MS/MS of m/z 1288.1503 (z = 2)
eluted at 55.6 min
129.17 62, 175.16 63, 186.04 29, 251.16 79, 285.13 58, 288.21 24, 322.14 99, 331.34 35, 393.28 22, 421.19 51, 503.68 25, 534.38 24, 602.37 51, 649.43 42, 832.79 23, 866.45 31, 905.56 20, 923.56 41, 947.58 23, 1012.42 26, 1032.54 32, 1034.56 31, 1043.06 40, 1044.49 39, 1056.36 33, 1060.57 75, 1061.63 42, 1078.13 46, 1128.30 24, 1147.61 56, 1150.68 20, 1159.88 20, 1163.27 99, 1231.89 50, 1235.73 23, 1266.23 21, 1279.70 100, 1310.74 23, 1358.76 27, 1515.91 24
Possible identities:
1. LHAVLDNC[+57.0215]HPSAILTTTEAAEGVR, 99%
Elemental formula: C109H179N33O37S
Precursor error: +0.0 ppm
Share of listed intensity explained: 59%
Bonds covered: 13 of 23
Protein's organism: Mycolicibacterium smegmatis
Neutral mass: 2574.286 Da
Marked peaks: y1 = 175.16 | b2 = 251.16 | b3 = 322.14 | y3 = 331.34 | a4 = 393.28 | b4 = 421.19 | b5 = 534.38 | y6 = 602.37 | b6 = 649.43 | b8-H2O = 905.56 | b8 = 923.56 | a9 = 1032.54 | y10 = 1034.56 | b9 = 1060.57 | b9 13C = 1061.63 | y20++ = 1078.13 | y11 = 1147.61 | y22++ = 1163.27 | y23++ = 1231.89 | y15 = 1515.91

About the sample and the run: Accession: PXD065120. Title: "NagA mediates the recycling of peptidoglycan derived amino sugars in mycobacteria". Sample source (organism): Mycolicibacterium smegmatis. Sample details: material: whole cells; medium: Middlebrook 7H9; time: mid-exponential phase (OD600 0.8); genotype: wild type. Digestion of the proteins employed trypsin. MS used: Orbitrap Fusion. Fragment m/z values are accurate only to about 0.5.